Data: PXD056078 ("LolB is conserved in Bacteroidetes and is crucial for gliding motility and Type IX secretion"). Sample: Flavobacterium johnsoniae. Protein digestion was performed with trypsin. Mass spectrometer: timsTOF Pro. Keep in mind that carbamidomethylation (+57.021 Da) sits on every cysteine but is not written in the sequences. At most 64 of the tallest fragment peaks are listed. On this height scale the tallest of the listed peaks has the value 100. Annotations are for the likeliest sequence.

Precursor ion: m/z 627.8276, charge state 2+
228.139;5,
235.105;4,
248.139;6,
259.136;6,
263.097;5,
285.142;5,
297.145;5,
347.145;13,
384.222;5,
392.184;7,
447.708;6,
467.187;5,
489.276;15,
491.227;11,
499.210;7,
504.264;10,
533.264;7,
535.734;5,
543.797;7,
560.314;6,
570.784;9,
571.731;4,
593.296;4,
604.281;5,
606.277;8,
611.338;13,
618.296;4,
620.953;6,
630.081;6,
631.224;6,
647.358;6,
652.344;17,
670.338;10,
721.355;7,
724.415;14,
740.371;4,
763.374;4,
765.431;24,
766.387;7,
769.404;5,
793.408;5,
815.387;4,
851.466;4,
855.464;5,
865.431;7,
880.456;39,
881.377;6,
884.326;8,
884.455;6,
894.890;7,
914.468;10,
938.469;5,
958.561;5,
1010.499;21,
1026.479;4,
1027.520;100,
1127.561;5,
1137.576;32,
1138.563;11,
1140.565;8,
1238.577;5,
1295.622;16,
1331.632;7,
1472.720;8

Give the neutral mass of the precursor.
1253.641 Da, from (m/z − 1.00728) × 2.

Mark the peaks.
  259.14 y2-NH3
  392.18 DLY internal
  489.28 y4
  652.34 y5
  765.43 y6
  766.39 b6
  880.46 y7
  1010.50 y8-NH3
  1027.52 y8
  1137.58 y9-H2O
  1138.56 y9-NH3

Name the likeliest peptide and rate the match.
  VQFDLYNVTR (very high, 99%)

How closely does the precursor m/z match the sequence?
With a calculated m/z of 627.8275, the error comes to +0.2 ppm.